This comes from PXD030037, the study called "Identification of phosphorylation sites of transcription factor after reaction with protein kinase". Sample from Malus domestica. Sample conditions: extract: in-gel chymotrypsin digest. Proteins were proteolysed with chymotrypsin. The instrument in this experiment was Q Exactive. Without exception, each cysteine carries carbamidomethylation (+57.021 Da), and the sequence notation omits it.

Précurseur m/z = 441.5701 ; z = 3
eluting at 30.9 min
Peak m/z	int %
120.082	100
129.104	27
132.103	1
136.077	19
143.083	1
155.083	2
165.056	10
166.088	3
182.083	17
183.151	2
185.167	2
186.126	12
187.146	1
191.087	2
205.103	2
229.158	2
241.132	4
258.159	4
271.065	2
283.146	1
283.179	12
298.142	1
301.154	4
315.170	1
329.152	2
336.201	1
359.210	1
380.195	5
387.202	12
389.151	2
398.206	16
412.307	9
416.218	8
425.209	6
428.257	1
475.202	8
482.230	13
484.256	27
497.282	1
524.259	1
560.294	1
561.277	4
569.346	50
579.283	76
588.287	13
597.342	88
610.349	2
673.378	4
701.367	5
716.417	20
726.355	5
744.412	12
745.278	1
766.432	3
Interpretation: TREPLFPGKDY
P(correct): 99%
Also possible: none found
Calculated monoisotopic mass: 1321.6667 Da; Error: +16.5 ppm; Explained intensity: 80%; Neutral mass: 1321.688 Da; Peptide ends: one end was not made by the enzyme; Residues whose order the peaks leave open: T1-R2, K9-D10
Assignments: 182.083 is y(1)+ +Y, 425.209 is y(3)+ +KD, 482.230 is y(4)+ +G, 579.283 is y(5)+ +P, 726.355 is y(6)+ +F, 258.159 is b(2)+ +TR, 387.202 is b(3)+ +E, 484.256 is b(4)+ +P, 597.342 is b(5)+ +L, 744.412 is b(6)+ +F, 561.277 is y(5)-H2O+, 241.132 is b(2)-NH3+, 359.210 is a(3)+, 569.346 is a(5)+, 716.417 is a(6)+, 155.083 is int(PG), 186.126 is int(GK), 283.179 is int(PGK), 301.154 is int(GKD), 398.206 is int(PGKD), 120.082 is imm F, 136.077 is imm Y